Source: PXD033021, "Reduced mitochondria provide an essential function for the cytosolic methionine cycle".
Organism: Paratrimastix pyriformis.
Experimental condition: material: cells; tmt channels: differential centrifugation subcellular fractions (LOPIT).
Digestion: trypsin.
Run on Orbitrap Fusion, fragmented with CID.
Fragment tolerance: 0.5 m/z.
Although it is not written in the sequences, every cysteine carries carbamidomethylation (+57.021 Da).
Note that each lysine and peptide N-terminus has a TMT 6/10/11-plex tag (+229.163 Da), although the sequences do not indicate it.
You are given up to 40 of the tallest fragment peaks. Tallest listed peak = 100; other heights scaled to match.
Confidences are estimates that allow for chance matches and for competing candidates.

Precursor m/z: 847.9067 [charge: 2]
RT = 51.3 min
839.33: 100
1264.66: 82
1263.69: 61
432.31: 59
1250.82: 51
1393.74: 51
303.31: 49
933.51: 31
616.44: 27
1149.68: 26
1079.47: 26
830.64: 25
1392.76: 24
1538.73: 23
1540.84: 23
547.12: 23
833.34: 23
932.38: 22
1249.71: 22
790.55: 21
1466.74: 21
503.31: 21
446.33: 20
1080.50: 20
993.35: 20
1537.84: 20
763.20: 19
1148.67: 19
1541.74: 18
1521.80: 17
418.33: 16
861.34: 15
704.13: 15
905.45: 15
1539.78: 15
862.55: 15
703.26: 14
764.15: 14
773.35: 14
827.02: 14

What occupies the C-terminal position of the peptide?
R, that is, arginine.

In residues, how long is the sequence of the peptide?
14 residues.

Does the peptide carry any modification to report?
None.

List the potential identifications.
SEGLSSAASEDEQR, 99%

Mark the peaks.
y_2 303.31; a_2 418.33; y_3 432.31; b_2 446.33; b_3 503.31; b_4 616.44; b_6 790.55; precursor-H2O^2 839.33; y_8 905.45; y_10 1079.47; y_10 13C 1080.50; b_10 1148.67; y_12 1249.71; b_11 1263.69; b_12 1392.76